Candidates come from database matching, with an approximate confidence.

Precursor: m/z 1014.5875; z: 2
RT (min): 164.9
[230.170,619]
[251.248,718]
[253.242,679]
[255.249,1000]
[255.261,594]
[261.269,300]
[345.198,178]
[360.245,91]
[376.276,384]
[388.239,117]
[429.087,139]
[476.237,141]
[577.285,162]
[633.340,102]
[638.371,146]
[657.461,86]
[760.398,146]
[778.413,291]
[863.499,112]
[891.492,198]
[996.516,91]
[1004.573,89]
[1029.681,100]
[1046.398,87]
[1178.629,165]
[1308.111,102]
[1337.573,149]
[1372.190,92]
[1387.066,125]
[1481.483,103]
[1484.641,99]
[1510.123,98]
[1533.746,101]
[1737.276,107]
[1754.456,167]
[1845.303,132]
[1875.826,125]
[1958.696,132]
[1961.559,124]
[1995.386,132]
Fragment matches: 230.17 -> whole tag, 376.28 -> y1, 778.41 -> b6, 891.49 -> b7, 1178.63 -> b10, 638.37 -> y3, 760.40 -> b6-H2O, 388.24 -> b2, 863.50 -> a7, 360.25 -> a2, 1004.57 -> b8
Sequences that fit:
1) [+229.1629]-GTSTTTILSSVLFDK[+229.1629] [very high, 99%]
Mods: a TMT 6/10/11-plex tag on the N-terminus and a TMT 6/10/11-plex tag on K15; Calculated monoisotopic mass: 2027.1556 Da; Explained intensity: 28%; Cleavages seen: 7 of 14; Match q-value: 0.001; Species: Cyprinodon variegatus; Precursor neutral mass: 2027.160 Da; Residues whose order the peaks leave open: G1-T2, S3-T6, V11-L12, F13-D14

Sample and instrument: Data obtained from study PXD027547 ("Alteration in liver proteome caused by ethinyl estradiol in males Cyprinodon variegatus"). The origin of the sample is Cyprinodon variegatus. Sample conditions: run type: fraction series; material: liver; sex: male; TMT mix: 5 ethinyl estradiol 100 ng/L pools and 5 solvent control (DMSO) pools; time: 7 days exposure. The digestion used trypsin. Analysis was carried out on LTQ Orbitrap Elite.